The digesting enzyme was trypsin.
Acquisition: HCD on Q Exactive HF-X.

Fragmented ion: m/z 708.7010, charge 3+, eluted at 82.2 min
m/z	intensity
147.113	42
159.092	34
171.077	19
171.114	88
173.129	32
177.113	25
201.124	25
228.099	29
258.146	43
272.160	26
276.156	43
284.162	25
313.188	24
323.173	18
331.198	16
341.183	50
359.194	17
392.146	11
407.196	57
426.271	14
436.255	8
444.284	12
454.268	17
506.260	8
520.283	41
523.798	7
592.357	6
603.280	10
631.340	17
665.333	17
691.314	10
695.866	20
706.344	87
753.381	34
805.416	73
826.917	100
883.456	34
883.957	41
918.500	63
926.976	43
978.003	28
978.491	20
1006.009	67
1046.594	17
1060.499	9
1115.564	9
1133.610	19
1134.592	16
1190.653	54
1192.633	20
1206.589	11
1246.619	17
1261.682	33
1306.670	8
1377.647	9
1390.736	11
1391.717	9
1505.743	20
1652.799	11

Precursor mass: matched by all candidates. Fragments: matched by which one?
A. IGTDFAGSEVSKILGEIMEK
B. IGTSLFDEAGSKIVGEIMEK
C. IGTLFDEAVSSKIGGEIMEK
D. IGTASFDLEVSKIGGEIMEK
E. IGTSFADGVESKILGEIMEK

Answer: B
Per candidate, the matched b and y ions number 9 for A, 26 for B, 9 for C, 11 for D and 12 for E.

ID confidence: 99%
What each peak is: y1 (147.11), y2 (276.16), y3 (407.20), y4 (520.28), y6 (706.34), y7 (805.42), y8 (918.50), y9 (1046.59), y9²⁺ (523.80), y10 (1133.61), y11 (1190.65), y12 (1261.68), y12²⁺ (631.34), y13 (1390.74), y13²⁺ (695.87), y14 (1505.74), y14²⁺ (753.38), y15 (1652.80), y15²⁺ (826.92), y16²⁺ (883.46), y17²⁺ (926.98), y19²⁺ (1006.01), b2 (171.11), b3 (272.16), b4 (359.19), b12 (1206.59), y2-H2O (258.15), b4-H2O (341.18), b5-H2O (454.27), b11-H2O (1060.50), a4 (331.20), internal SL-CO (173.13), internal SL (201.12), internal FDE (392.15), y16²⁺+i (883.96)